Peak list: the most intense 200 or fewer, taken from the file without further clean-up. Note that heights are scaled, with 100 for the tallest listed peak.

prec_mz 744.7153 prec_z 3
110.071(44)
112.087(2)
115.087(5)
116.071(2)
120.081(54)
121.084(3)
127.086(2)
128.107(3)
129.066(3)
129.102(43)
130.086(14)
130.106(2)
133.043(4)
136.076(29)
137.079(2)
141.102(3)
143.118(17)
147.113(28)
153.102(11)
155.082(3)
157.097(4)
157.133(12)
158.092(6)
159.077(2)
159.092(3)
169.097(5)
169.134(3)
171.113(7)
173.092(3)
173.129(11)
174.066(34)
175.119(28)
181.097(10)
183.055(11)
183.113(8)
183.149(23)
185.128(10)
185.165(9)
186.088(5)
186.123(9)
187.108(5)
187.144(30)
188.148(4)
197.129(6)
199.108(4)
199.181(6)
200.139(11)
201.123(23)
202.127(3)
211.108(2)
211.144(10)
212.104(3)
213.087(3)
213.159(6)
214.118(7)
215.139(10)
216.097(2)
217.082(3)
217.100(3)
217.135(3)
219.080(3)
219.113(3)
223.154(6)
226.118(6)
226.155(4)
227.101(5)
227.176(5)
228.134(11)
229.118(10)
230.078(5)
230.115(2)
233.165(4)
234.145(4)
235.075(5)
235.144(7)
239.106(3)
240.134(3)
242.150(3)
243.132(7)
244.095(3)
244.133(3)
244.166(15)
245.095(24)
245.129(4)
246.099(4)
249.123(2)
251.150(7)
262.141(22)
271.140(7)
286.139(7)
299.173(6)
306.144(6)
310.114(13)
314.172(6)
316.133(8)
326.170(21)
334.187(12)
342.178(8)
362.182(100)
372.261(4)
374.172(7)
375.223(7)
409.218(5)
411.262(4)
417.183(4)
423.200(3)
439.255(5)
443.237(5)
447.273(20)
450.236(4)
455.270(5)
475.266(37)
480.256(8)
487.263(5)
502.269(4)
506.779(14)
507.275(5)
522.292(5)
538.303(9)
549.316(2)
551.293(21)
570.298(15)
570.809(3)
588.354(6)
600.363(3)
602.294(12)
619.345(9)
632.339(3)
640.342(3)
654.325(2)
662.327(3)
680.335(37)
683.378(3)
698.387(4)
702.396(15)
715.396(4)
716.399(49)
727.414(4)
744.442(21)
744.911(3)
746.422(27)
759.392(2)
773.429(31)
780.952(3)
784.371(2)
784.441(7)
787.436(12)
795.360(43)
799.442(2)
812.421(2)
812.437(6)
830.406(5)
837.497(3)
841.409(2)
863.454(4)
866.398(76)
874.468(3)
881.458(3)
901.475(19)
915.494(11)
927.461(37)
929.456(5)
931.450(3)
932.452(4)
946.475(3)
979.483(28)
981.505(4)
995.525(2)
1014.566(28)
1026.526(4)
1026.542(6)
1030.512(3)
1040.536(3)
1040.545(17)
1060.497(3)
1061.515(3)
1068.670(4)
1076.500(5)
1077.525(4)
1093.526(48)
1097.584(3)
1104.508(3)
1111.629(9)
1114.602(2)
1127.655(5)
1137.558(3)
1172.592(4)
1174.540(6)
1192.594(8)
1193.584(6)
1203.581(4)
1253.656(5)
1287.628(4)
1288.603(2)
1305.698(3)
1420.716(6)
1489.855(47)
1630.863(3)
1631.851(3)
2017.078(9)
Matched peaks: 112.09: imm R-NH3, 120.08: imm F, 121.08: imm F iso1, 158.09: y1-NH3, 175.12: y1, 181.10: b2-CH4SO, 212.10: int(ATG-H2O), 217.10: a2, 230.12: int(ATG), 245.10: b2, 246.10: b2 iso1, 299.17: int(NLA), 306.14: int(ASF), 316.13: b3, 326.17: int(PID), 409.22: y3, 417.18: b4, 439.26: int(PIDI), 480.26: y4, 551.29: y5, 602.29: b6, 662.33: y6-H2O, 680.34: y6, 784.44: a8, 795.36: y7, 812.44: b8, 866.40: y8, 927.46: b9, 979.48: y9, 1040.55: b10, 1076.50: y10-NH3, 1093.53: y10, 1192.59: y11, 1253.66: b12, 1420.72: y13
Interpretation: PM(ox)ATGKPIDIVNLADEAASFR, very high
Molecular formula: C97H158N26O32S
Calculated mass: 2231.1256 Da
Matched intensity: 28%
Bonds covered: 16 of 20
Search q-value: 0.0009
Measured neutral mass: 2231.124 Da

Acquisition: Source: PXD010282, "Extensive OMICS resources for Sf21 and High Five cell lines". The study's record names Spodoptera frugiperda and Trichoplusia ni. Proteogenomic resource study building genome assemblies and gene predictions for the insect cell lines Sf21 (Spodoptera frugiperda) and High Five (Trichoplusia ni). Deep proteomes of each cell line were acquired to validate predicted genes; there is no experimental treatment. The sample: strain: Sf21; material: cells; extract: tryptic peptides, high pH reversed-phase prefractionated; method: MaxQuant Andromeda peak list, HCD FTMS. The digestion used trypsin. The peak lists were processed by MaxQuant, which moves fragments of known charge to their 1+ m/z.